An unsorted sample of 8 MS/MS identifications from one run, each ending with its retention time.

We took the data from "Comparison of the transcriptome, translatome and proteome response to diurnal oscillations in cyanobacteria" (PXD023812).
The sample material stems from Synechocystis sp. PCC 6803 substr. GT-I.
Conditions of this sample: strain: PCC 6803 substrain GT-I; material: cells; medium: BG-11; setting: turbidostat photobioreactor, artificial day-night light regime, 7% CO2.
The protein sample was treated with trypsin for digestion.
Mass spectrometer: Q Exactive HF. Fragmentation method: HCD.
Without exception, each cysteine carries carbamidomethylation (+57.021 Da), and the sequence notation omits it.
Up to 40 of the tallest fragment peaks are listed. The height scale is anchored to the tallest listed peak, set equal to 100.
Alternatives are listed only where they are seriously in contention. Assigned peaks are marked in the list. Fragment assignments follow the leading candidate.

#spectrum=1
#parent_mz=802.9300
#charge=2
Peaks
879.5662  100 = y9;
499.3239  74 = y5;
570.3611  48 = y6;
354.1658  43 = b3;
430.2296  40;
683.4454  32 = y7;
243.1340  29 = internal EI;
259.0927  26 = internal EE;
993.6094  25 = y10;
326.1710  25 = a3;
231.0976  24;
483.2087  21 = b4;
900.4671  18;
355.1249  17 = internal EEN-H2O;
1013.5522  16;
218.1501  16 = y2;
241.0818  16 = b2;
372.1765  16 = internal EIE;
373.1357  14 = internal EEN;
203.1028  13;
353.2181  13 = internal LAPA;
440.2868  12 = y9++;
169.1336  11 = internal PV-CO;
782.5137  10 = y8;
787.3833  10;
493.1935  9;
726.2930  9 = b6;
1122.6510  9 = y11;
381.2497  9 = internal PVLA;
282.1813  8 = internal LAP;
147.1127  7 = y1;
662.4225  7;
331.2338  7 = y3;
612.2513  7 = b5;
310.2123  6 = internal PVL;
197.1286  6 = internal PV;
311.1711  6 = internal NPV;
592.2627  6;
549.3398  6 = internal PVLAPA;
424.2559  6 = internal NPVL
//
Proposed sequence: [Gln->pyro-Glu]-QEIEENPVLAPAIAK
ID confidence: 99%
Other candidates: none in contention
Apparently also in the isolation window: TEFDVILEEVPADK/2 at m/z 802.91, with b2 231.0976, y4 430.2296, b4 493.1935, b5 592.2627, y7 787.3833, y8 900.4671, y9 1013.5522
Eluted at 55.8 min

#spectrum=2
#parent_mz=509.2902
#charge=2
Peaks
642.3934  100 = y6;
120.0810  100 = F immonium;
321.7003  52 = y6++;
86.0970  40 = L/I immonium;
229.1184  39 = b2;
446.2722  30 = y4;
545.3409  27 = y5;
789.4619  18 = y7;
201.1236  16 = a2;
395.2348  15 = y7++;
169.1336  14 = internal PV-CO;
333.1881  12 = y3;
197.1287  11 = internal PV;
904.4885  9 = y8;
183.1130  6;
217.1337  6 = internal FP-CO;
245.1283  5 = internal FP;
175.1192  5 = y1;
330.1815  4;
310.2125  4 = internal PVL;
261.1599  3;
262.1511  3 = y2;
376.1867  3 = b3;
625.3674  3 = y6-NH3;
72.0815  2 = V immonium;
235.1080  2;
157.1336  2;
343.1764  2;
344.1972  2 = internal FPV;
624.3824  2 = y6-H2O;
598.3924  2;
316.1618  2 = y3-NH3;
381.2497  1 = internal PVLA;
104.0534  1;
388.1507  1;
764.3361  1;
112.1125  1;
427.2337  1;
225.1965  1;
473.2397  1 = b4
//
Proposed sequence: LDFPVLASR
ID confidence: 99%
Other candidates: none in contention
Eluted at 49.6 min

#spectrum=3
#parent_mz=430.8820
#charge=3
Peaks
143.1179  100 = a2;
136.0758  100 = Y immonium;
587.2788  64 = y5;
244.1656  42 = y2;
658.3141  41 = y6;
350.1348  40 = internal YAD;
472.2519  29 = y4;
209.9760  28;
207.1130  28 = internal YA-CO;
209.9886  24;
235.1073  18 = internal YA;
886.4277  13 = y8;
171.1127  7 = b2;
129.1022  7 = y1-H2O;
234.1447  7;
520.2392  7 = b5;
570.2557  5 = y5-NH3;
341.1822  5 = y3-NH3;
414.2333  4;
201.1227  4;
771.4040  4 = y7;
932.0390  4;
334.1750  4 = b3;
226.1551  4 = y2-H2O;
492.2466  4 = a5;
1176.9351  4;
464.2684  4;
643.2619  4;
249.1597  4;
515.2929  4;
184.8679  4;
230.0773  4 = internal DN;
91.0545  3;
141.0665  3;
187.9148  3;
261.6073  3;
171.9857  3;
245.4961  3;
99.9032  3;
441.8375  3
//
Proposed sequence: GIYADLADNNPK
ID confidence: 99%
Other candidates: none in contention
Eluted at 34.2 min

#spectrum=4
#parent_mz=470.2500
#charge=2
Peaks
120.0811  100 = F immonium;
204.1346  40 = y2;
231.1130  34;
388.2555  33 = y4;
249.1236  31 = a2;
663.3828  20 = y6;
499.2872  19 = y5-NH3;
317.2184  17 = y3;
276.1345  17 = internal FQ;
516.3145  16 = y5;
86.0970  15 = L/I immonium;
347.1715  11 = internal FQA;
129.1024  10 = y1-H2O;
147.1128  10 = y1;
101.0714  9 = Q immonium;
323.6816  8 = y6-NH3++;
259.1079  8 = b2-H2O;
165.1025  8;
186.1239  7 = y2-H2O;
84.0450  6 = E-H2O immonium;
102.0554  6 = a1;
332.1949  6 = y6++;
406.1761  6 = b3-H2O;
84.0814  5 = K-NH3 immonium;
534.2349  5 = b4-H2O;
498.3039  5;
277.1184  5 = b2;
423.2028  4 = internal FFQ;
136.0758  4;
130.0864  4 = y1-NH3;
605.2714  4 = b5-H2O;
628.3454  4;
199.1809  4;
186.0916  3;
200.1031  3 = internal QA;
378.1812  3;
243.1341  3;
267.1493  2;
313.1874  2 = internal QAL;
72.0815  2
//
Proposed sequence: EFFQALGK
ID confidence: 99%
Other candidates: none in contention
Eluted at 41.7 min

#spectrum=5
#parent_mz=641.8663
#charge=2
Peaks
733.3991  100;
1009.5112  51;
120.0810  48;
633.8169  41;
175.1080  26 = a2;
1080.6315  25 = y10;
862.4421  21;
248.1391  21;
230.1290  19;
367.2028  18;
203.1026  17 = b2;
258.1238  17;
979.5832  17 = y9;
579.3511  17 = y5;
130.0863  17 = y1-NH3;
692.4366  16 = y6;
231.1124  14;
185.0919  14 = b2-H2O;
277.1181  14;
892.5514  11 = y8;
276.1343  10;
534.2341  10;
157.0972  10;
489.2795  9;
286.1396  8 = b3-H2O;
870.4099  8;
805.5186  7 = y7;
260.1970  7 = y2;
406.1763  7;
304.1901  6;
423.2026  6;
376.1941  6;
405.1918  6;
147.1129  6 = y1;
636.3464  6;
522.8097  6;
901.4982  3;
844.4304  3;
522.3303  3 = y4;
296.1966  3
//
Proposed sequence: TTTSSLIGYVLK
ID confidence: 99%
Other candidates: none in contention
Apparently also in the isolation window: QFFEPFINSR/2 at m/z 642.82, with b2 276.1343, y3 376.1941, b3 423.2026, y4 489.2795, y5 636.3464, y6 733.3991, y7 862.4421, y8 1009.5112
Eluted at 50.7 min

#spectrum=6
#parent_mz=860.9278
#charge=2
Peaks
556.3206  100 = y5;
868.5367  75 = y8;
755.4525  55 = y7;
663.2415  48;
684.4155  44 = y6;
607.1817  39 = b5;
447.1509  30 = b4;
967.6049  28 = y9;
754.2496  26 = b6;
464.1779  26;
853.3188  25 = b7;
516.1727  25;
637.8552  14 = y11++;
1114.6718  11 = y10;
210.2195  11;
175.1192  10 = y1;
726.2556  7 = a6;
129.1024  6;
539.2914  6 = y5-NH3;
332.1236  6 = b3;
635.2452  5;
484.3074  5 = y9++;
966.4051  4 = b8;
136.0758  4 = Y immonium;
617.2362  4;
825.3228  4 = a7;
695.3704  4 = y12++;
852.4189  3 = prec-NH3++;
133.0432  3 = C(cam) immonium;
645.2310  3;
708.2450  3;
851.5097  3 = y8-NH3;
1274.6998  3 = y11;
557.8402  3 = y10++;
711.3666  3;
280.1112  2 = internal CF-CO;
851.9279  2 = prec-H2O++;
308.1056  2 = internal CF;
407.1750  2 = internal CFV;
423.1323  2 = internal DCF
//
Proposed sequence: [Gln->pyro-Glu]-QGYDCFVLAKPGNIR
ID confidence: 99%
Other candidates: none in contention
Eluted at 47.9 min

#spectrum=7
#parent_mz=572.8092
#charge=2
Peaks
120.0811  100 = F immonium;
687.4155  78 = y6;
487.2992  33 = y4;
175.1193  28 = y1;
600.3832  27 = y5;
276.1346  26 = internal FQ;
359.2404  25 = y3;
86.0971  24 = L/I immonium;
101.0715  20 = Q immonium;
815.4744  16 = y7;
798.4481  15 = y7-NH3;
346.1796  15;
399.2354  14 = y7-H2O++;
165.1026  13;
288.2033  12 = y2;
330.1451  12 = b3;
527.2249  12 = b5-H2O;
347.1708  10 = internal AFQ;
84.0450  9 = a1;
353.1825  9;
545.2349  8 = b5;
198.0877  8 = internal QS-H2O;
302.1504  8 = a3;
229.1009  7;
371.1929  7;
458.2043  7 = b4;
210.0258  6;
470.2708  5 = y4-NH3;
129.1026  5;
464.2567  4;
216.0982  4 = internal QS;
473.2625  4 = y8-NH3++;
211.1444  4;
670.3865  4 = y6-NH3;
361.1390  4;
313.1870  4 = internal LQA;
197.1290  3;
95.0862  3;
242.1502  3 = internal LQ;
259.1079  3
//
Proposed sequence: [Gln->pyro-Glu]-QAFQSLQALR
ID confidence: 99%
Other candidates: none in contention
Eluted at 54.3 min

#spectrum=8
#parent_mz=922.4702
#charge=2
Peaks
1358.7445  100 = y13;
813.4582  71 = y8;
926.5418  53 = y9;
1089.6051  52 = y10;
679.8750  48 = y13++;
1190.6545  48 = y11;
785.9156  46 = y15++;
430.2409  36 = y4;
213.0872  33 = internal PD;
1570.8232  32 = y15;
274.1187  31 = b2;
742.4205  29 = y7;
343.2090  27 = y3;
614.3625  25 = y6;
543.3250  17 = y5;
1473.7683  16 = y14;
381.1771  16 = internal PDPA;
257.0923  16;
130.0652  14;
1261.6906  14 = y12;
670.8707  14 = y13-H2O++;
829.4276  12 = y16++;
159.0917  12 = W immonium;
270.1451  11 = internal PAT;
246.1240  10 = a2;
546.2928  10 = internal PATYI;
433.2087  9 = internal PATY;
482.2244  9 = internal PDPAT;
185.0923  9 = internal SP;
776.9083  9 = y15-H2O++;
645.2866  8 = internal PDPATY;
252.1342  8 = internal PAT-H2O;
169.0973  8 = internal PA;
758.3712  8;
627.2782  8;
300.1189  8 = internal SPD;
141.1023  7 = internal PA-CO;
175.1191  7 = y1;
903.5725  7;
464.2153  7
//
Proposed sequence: WSPDPATYIAQALSPAR
ID confidence: 99%
Other candidates: none in contention
Eluted at 62.9 min